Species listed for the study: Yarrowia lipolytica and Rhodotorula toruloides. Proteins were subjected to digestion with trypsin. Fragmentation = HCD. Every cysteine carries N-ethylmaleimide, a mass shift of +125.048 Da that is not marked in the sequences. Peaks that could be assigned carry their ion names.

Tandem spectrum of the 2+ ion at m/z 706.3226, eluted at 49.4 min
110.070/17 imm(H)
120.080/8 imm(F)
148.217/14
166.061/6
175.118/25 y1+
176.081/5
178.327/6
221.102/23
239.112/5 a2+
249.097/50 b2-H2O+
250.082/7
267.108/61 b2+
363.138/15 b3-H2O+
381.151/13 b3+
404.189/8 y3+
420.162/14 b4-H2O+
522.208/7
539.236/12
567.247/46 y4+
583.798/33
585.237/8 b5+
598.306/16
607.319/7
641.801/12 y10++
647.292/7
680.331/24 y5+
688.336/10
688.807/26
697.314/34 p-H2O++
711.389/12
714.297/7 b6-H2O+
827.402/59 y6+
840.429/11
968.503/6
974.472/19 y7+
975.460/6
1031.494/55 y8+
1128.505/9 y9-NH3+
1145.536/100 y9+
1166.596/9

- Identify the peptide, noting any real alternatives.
  EHNGFFIYNDR, 0.99

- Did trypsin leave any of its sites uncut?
  Missed sites: 0.

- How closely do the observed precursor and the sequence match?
  The computed m/z is 706.3231; the error is therefore -0.7 ppm.

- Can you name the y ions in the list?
  y1, y3, y4, y5, y6, y7, y8, y9 and y10.

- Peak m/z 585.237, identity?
  The ion b5+ accounts for m/z 585.237: the first 5 residues (EHNGF), charge 1+.